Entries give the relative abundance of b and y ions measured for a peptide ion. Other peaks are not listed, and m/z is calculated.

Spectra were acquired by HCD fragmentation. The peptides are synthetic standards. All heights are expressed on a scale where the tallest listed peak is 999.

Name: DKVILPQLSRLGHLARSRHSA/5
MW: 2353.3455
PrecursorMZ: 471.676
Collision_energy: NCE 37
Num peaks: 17
177.087 29 y2
244.129 136 b2
314.146 49 y3
343.198 216 b3
392.712 17 y7^2+
449.254 37 y8^2+
456.282 392 b4
483.271 108 y13^3+
520.966 361 y14^3+
546.294 76 y10^2+
557.279 27 y5
563.652 396 y15^3+
569.366 92 b5
596.003 999 y16^3+
602.837 56 y11^2+
633.698 95 y17^3+
671.392 32 y18^3+

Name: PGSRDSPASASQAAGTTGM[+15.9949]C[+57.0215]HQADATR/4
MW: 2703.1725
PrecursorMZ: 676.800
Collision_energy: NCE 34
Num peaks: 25
155.081 248 b2
175.119 339 y1
257.124 168 b5^2+
347.204 406 y3
428.201 259 b9^2+
463.720 280 b10^2+
507.236 476 b11^2+
513.242 360 b5
533.268 293 y5
571.265 299 b12^2+
581.740 283 y10^2+
600.274 318 b6
606.784 553 b13^2+
632.264 374 y11^2+
642.302 252 b14^2+
661.326 309 y6
711.298 999 y13^2+
746.817 901 y14^2+
748.324 309 b23^3+
768.363 300 b8
782.336 654 y15^2+
798.385 507 y7
855.396 425 b9
926.433 564 b10
1013.465 328 b11

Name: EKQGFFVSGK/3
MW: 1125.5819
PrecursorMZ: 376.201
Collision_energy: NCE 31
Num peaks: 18
146.087 4 y3^2+
147.113 227 y1
195.621 20 y4^2+
204.134 360 y2
258.145 45 b2
269.155 25 y5^2+
291.166 999 y3
369.184 12 b6^2+
386.203 11 b3
390.235 500 y4
443.225 14 b4
462.235 4 b8^2+
499.277 5 y9^2+
537.303 207 y5
590.293 31 b5
684.372 6 y6
737.362 18 b6
741.393 10 y7

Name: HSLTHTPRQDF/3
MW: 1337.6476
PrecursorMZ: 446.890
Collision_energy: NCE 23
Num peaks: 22
166.086 55 y1
225.098 45 b2
281.113 13 y2
288.648 408 b5^2+
331.666 102 y5^2+
338.182 21 b3
339.172 490 b6^2+
382.190 112 y6^2+
439.230 99 b4
450.720 49 y7^2+
465.749 18 b8^2+
501.244 39 y8^2+
529.778 17 b9^2+
557.786 43 y9^2+
565.273 22 y4
576.289 142 b5
587.292 82 b10^2+
601.302 284 y10^2+
662.326 999 y5
677.337 12 b6
763.373 271 y6
900.432 9 y7

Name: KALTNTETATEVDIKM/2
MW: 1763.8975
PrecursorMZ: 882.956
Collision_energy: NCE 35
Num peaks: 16
200.139 112 b2
278.153 999 y2
313.223 256 b3
391.237 220 y3
414.271 139 b4
506.264 103 y4
528.314 77 b5
629.362 84 b6
734.375 79 y6
758.404 188 b7
859.452 112 b8
930.489 268 b9
1031.537 146 b10
1160.579 253 b11
1259.648 92 b12
1374.675 263 b13

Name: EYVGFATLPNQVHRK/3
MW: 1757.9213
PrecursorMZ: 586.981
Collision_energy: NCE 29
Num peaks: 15
147.113 152 y1
293.113 299 b2
303.214 54 y2
439.751 577 y7^2+
496.293 171 y8^2+
539.341 62 y4
546.817 286 y9^2+
582.336 653 y10^2+
655.870 228 y11^2+
684.381 999 y12^2+
733.915 331 y13^2+
781.443 38 y6
878.495 769 y7
991.580 76 y8
1092.627 54 y9

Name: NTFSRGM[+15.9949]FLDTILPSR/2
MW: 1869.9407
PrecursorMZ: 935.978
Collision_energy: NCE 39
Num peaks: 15
175.119 659 y1
216.098 285 b2
359.204 597 y3
363.166 85 b3
450.198 35 b4
472.288 187 y4
585.372 150 y5
606.299 144 b5
686.420 999 y6
801.446 160 y7
914.531 120 y8
1061.599 183 y9
1185.536 45 b10
1265.656 37 y11
1421.757 131 y12